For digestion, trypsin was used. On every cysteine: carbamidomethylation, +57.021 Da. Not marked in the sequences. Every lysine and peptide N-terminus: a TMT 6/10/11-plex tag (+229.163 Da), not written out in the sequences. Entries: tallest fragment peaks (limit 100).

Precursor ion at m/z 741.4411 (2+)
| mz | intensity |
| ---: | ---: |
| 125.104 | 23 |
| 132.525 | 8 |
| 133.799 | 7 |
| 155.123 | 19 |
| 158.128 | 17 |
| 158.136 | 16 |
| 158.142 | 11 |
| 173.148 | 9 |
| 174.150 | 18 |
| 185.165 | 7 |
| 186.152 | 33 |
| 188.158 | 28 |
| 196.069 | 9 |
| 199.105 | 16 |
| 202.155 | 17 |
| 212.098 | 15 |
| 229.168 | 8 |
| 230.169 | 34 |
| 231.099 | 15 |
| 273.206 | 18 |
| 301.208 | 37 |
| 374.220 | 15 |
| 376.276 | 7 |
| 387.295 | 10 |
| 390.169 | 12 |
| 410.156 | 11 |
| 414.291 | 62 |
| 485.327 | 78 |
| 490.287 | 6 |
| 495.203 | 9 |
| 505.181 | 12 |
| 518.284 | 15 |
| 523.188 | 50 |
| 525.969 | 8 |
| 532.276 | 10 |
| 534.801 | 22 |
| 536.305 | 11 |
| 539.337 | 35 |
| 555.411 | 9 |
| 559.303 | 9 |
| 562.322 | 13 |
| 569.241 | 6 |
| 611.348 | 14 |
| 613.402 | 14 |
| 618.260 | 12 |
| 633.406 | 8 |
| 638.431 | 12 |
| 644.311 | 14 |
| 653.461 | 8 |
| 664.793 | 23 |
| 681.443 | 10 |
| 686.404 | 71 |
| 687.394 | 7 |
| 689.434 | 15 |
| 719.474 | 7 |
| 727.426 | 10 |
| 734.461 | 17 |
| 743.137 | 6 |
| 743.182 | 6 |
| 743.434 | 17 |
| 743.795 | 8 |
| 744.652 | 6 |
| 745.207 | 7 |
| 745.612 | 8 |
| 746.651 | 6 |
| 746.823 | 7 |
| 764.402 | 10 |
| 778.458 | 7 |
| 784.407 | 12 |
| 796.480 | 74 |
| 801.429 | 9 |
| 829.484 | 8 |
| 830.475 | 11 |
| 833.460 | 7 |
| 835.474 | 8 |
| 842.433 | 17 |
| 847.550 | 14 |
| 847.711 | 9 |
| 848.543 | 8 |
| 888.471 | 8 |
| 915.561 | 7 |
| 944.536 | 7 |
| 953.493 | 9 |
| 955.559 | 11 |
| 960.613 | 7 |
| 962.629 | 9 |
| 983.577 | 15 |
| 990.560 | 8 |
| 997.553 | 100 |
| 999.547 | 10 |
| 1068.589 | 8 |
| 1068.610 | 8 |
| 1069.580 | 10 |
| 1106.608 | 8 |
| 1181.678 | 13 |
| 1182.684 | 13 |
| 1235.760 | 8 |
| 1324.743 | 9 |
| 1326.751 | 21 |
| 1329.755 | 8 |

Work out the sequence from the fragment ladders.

The neutral mass calculated from the precursor m/z 741.4411 and charge 2+ is 1480.868 Da.

From a start of water plus a proton (19.018), the y ions read from the C-terminal end:
y1 376.276: +357.258 = K(+229.16)
y2 539.337: +163.061 = Y
y3 686.404: +147.067 = F
y4 801.429: +115.025 = D
y6 997.553: +196.124 = a gap, perhaps P + V
y7 1068.589: +71.036 = A
y8 1181.678: +113.089 = L/I
Gap between the last y ion and the whole peptide (MH+): 300.20 = A with the terminal +229.16

b ladder, starting at 1.007 for a proton, read from the N-terminus:
b1 301.208: +300.201 = A with the terminal +229.16
b2 414.291: +113.083 = L/I
b3 485.327: +71.036 = A
b5 681.443: +196.116 = a gap, perhaps P + V
b6 796.480: +115.037 = D
b8 1106.608: +310.128 = a gap, perhaps F + Y
From: last b ion; to: whole peptide (MH+ - H2O); difference: 357.26 = K(+229.16)

Putting the steps together: ALA{196.116}DFYK. This is not a full sequence. Leu and Ile weigh the same, so both are written L.

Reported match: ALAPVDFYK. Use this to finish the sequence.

PV accounts for the 196.116 gap (calc. 196.121).
Calculated mass 1480.870 Da; observed 1480.868 Da.

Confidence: confident, 99%
Ion assignments: 997.553 (y6); 485.327 (b3); 796.480 (b6); 686.404 (y3); 414.291 (b2); 301.208 (b1); 539.337 (y2); 230.169 (tag ion); 534.801 (y7++); 1182.684 (y8 13C); 1181.678 (y8); 784.407 (y4-NH3); 681.443 (b5); 801.429 (y4); 1106.608 (b8); 1068.589 (y7); 376.276 (y1); 778.458 (b6-H2O)